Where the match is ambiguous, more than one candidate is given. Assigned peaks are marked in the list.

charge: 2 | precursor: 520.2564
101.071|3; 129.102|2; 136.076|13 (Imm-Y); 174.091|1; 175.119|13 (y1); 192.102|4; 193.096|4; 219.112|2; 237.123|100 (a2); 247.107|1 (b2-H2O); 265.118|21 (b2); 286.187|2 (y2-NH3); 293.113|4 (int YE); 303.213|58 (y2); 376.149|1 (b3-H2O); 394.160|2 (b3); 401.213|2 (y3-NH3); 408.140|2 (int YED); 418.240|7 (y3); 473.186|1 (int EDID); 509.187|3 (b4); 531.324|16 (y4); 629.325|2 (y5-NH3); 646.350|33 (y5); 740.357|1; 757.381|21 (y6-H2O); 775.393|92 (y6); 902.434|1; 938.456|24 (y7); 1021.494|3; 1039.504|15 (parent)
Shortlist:
  TYEDIDKR: 99%
PTMs: none; Calculated mass: 1038.4982 Da; Error: +0.1 ppm; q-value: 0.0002; Precursor neutral mass: 1038.498 Da

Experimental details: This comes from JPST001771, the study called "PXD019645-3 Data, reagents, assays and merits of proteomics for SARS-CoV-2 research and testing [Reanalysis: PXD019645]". Protease: trypsin. Acquisition instrument: Orbitrap Fusion Lumos.